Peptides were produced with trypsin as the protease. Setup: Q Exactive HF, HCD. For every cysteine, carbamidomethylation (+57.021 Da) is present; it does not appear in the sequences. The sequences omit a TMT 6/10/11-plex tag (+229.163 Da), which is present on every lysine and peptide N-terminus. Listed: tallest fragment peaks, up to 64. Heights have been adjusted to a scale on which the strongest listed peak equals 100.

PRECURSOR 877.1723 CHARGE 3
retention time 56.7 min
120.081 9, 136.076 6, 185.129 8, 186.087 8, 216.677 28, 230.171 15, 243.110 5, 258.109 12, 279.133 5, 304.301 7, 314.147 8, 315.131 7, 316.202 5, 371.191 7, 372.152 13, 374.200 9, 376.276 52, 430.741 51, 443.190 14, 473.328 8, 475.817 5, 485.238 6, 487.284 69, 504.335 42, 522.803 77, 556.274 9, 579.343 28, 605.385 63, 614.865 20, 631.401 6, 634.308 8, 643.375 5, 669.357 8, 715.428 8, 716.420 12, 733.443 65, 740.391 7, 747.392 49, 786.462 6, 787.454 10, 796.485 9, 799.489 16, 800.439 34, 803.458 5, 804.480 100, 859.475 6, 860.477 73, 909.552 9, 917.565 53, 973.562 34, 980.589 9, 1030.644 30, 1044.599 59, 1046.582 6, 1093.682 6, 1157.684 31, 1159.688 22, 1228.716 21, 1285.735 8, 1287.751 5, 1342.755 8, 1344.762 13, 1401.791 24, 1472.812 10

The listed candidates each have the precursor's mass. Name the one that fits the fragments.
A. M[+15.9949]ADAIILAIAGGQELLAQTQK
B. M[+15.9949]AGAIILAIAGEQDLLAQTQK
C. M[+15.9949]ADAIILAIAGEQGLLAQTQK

(A)
Tally of matched b and y ions: 21 for A, 7 for B and 18 for C.

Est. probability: 99%
Interpreted peaks: 376.28 -> y1, 504.34 -> y2, 605.39 -> y3, 733.44 -> y4, 804.48 -> y5, 917.57 -> y6, 1030.64 -> y7, 1159.69 -> y8, 1287.75 -> y9, 1344.76 -> y10, 1401.79 -> y11, 1472.81 -> y12, 634.31 -> b4, 747.39 -> b5, 860.48 -> b6, 973.56 -> b7, 1044.60 -> b8, 1157.68 -> b9, 1228.72 -> b10, 1285.74 -> b11, 1342.76 -> b12, 715.43 -> y4-H2O, 716.42 -> y4-NH3, 786.46 -> y5-H2O, 787.45 -> y5-NH3, 1093.68 -> b9-CH4SO, 185.13 -> internal AI, 186.09 -> internal GQ, 243.11 -> internal GGQ, 258.11 -> internal QE, 314.15 -> internal AGGQ, 315.13 -> internal GQE, 371.19 -> internal QEL, 372.15 -> internal GGQE, 230.17 -> cleaved tag